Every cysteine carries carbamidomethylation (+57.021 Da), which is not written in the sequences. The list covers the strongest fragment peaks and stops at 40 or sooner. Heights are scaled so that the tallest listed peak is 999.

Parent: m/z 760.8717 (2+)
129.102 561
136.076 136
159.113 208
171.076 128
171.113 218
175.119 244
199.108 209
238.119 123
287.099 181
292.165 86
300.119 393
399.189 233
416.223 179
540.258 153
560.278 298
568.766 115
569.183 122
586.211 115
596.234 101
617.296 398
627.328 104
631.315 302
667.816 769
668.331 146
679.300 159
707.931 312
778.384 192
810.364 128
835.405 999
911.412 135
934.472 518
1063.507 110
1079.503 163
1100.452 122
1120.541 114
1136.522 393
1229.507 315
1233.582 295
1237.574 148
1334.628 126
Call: SVPTGPATTICSSDK (0.90)
Formula: C62H105N17O25S
Calculated mass: 1519.7188 Da
Precursor mass error: +6.6 ppm
Cleavages seen: 7 of 14
Neutral mass: 1519.729 Da
Termini: one end was not made by the enzyme
Peak annotations:
129.102 561 y1-H2O
136.076 136 unassigned
159.113 208 a2
171.076 128 unassigned
171.113 218 unassigned
175.119 244 unassigned
199.108 209 unassigned
238.119 123 unassigned
287.099 181 unassigned
292.165 86 unassigned
300.119 393 unassigned
399.189 233 unassigned
416.223 179 unassigned
540.258 153 y10 2+
560.278 298 unassigned
568.766 115 y11 2+
569.183 122 unassigned
586.211 115 unassigned
596.234 101 y5
617.296 398 unassigned
627.328 104 unassigned
631.315 302 unassigned
667.816 769 y13 2+
668.331 146 unassigned
679.300 159 unassigned
707.931 312 unassigned
778.384 192 unassigned
810.364 128 y7
835.405 999 unassigned
911.412 135 y8
934.472 518 unassigned
1063.507 110 unassigned
1079.503 163 y10
1100.452 122 unassigned
1120.541 114 unassigned
1136.522 393 y11
1229.507 315 unassigned
1233.582 295 unassigned
1237.574 148 y12
1334.628 126 y13

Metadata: The sample was obtained from Homo sapiens. Sample details: material: tumor tissue; clinical group: adamantinomatous craniopharyngioma. The digesting enzyme was trypsin. Fragmentation was carried out by HCD, with Q Exactive Plus as the instrument.